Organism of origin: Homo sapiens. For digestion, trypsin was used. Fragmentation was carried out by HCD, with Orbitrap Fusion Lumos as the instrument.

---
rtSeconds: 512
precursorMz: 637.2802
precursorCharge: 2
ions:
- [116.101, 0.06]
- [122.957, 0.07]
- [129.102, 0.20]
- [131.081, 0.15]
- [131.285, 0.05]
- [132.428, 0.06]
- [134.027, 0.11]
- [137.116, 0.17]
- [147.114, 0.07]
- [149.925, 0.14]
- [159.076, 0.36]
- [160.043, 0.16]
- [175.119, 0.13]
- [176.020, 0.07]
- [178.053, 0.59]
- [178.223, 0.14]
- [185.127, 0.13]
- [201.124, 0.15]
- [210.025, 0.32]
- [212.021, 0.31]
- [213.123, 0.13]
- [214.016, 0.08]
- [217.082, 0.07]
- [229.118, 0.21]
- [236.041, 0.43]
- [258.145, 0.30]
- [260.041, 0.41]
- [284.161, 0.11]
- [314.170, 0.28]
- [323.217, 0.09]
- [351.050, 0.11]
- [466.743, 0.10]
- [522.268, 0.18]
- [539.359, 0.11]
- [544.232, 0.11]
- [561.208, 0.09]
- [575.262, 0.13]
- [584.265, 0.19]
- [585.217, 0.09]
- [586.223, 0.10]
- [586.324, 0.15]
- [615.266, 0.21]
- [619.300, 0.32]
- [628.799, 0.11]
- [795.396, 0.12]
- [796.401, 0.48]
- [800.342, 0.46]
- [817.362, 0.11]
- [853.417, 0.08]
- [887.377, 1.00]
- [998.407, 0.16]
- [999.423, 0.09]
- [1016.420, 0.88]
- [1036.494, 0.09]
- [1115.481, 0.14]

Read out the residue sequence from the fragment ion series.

Precursor at m/z 637.2802 and 2+, hence neutral mass 1272.546 Da.

For the y series, read from the C-terminus and start from water plus a proton (19.018):
y1 185.127: +166.109 = R(+10.01)
y2 314.170: +129.043 = E
y4 544.232: +230.062 = possibly D + D
y5 615.266: +71.034 = A
y7 800.342: +185.076 = a gap that could be A + N, or G + Q
y8 887.377: +87.035 = S
y9 1016.420: +129.043 = E
y10 1115.481: +99.061 = V
Remaining mass between the last y ion and MH+: 158.07 = a gap that could be A + S, or G + T

In the b series, reading runs from the N-terminus and begins at a proton (1.007):
b2 159.076: +158.069 = a gap that could be A + S, or G + T
b3 258.145: +99.069 = V

That gives [158.069 Da]VES[185.076 Da]A[230.062 Da]ER[+10.0083]; these steps do not settle the rest.

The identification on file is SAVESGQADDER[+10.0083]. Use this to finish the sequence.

SA accounts for the 158.069 gap (calc. 158.069).
GQ accounts for the 185.076 gap (calc. 185.080).
DD accounts for the 230.062 gap (calc. 230.054).
Its calculated mass is 1272.546 Da, and the precursor gives 1272.546.

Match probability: 99%
Identified fragments:
a2	131.081
b2	159.076
y1	185.127
b3	258.145
y2	314.170
y4	544.232
y5	615.266
y7	800.342
y8	887.377
y9-18	998.407
y9	1016.420
y10	1115.481